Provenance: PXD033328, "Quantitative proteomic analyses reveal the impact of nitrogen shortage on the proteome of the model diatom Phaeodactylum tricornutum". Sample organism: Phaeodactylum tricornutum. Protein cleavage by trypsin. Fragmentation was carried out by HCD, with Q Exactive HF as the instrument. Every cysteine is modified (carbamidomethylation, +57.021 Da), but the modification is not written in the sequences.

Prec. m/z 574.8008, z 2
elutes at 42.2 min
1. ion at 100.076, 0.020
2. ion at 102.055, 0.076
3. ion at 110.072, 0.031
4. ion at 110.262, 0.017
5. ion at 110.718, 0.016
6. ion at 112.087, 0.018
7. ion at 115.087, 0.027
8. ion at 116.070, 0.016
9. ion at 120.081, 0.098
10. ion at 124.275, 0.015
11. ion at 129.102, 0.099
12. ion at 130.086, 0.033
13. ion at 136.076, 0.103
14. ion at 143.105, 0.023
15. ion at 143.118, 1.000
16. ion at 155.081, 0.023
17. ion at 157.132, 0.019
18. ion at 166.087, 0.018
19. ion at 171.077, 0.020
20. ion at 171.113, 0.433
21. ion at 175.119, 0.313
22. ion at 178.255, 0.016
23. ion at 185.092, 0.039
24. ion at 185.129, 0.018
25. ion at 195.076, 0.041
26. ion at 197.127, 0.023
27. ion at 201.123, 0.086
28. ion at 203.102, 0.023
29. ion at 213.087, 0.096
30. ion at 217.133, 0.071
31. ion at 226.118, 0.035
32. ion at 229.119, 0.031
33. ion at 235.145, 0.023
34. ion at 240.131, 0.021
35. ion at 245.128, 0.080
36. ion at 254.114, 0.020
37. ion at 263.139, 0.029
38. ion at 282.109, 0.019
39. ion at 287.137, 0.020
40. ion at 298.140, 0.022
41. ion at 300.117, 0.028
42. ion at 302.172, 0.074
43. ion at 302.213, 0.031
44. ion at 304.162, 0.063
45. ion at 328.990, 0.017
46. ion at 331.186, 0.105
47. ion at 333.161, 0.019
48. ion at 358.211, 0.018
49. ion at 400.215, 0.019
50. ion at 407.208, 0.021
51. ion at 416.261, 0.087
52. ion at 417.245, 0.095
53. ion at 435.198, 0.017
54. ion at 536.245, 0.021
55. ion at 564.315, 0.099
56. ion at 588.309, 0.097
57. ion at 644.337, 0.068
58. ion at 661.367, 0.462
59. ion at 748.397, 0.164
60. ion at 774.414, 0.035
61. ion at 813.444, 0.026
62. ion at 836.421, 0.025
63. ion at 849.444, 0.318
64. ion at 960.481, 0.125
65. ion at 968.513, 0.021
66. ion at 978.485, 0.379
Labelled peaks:
175.119: y1 +R
304.162: y2 +E
417.245: y3 +L
564.315: y4 +F
661.367: y5 +P
331.186: y5^2+
748.397: y6 +S
849.444: y7 +T
978.485: y8 +E
171.113: b2 +AV
287.137: y2-NH3
400.215: y3-NH3
644.337: y5-NH3
960.481: y8-H2O
143.118: a2
185.092: int(SP)
201.123: int(VE-CO)
217.133: int(PF-CO)
229.119: int(VE)
245.128: int(PF)
358.211: int(PFL)
102.055: imm. E
112.087: imm. R-NH3
120.081: imm. F
Sequence: AVETSPFLER
ID confidence: very high
Could also be: none found
Modifications: none | Formula: C51H81N13O17 | Theoretical neutral mass: 1147.5873 Da | Precursor error: -0.3 ppm | Matched intensity: 75% | Cleavages seen: 8 of 9 | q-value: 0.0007 | From protein: Heat shock protein 90 (Q5DK78) | Protein positions: 455-464 | Order not fixed by the main ion series: A1-V2